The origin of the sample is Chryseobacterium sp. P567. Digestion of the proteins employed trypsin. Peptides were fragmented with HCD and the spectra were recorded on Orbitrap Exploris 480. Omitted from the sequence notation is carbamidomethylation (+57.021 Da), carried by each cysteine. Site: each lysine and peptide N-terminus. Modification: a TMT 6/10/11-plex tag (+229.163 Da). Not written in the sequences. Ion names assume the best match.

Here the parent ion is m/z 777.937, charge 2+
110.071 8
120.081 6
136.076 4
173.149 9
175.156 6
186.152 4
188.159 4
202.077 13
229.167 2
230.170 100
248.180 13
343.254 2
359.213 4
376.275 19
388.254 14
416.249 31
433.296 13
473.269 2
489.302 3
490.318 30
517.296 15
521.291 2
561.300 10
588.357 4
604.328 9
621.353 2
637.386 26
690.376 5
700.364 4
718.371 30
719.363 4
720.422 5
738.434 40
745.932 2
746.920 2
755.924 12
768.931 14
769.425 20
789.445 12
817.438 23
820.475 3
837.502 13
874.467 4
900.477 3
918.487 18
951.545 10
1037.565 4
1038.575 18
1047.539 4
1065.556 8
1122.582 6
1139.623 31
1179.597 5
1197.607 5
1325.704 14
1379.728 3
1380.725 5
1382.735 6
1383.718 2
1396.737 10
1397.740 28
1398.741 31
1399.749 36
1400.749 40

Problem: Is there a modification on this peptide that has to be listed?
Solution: Nope.

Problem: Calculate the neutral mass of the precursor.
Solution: Take the m/z, subtract 1.00728, multiply what remains by 2, and you get 1553.859 Da.

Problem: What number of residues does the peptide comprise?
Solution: 10 residues in total.

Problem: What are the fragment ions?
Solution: 376.275 is y1 +K; 433.296 is y2 +G; 490.318 is y3 +G; 637.386 is y4 +F; 738.434 is y5 +T; 837.502 is y6 +V; 951.545 is y7 +N; 1038.575 is y8 +S; 1139.623 is y9 +T; 416.249 is b1 +W; 517.296 is b2 +T; 604.328 is b3 +S; 718.371 is b4 +N; 817.438 is b5 +V; 918.487 is b6 +T; 1065.556 is b7 +F; 1122.582 is b8 +G; 1179.597 is b9 +G; 720.422 is y5-18; 820.475 is y6-17; 700.364 is b4-18; 900.477 is b6-18; 1047.539 is b7-18; 388.254 is a1; 489.302 is a2; 690.376 is a4; 789.445 is a5; 1037.565 is a7; 768.931 is precursor-18(2+); 769.425 is precursor-17(2+); 120.081 is Imm-F; 230.170 is cleaved tag

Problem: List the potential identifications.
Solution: WTSNVTFGGK [almost certain]

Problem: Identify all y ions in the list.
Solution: y1, y2, y3, y4, y5, y6, y7, y8 and y9.

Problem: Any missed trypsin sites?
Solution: Zero.

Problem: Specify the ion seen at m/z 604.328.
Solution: At m/z 604.328: b3, corresponding to the first 3 residues (WTS), charge 1+.